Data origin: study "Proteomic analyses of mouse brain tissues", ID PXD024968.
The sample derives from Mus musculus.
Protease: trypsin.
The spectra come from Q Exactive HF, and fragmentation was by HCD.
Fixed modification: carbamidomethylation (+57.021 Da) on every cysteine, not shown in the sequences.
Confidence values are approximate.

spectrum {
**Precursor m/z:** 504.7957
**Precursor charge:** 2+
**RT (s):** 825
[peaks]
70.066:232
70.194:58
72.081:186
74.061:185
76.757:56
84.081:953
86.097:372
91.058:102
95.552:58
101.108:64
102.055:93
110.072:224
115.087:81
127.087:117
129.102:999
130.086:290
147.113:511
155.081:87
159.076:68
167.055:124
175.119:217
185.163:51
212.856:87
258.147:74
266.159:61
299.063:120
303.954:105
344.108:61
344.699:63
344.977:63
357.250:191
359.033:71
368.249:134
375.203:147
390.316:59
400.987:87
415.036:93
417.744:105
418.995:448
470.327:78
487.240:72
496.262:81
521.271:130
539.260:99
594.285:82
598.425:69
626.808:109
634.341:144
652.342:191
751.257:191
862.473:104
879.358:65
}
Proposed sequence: TGDHKLPLK
Match confidence: confident
Runners-up: none
Cleavages seen: 7 of 8 | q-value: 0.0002 | Observed mass: 1007.577 Da | Order not fixed by the main ion series: T1-G2
Peak assignments: 129.102 is y1-H2O, 84.081 is Imm-K-NH3, 147.113 is y1, 86.097 is Imm-L/I, 130.086 is y1-NH3, 70.066 is Imm-P, 110.072 is Imm-H, 652.342 is b6, 357.250 is y3, 74.061 is a1, 375.203 is b7++, 634.341 is b6-H2O, 368.249 is y6++, 862.473 is b8, 539.260 is b5, 470.327 is y4, 598.425 is y5, 159.076 is b2, 101.108 is Imm-K